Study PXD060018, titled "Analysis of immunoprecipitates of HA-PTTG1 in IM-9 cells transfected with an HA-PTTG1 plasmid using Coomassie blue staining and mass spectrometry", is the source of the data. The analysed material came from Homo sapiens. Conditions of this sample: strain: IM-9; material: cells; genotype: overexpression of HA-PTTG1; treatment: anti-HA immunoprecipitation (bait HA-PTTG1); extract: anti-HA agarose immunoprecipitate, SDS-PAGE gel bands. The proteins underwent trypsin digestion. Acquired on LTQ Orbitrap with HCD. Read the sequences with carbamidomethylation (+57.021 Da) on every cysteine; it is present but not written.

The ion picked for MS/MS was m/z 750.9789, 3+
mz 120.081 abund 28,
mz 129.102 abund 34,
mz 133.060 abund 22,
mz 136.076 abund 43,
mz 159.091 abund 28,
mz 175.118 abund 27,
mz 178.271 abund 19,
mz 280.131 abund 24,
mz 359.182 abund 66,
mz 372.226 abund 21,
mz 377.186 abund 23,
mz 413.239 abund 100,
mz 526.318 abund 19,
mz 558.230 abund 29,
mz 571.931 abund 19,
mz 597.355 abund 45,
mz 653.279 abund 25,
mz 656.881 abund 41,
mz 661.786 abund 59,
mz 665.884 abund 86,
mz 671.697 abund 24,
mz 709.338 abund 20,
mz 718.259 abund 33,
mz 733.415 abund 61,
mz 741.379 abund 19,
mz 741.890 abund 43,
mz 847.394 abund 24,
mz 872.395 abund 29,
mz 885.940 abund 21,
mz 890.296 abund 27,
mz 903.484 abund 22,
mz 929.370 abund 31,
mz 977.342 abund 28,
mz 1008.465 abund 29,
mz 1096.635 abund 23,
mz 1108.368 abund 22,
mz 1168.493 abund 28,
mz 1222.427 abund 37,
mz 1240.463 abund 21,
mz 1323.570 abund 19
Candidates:
1. AGDWQCPNPGCGNQNFAW[Oxidation]R 0.40
Precursor neutral mass: 2249.915 Da
Matched peaks: 359.182 y2-H2O; 661.786 y11²⁺; 718.259 b6; 558.230 b5; 1008.465 y8; 1168.493 y9; 120.081 F immonium; 159.091 W immonium; 175.118 y1; 653.279 y11-NH3²⁺; 709.338 y5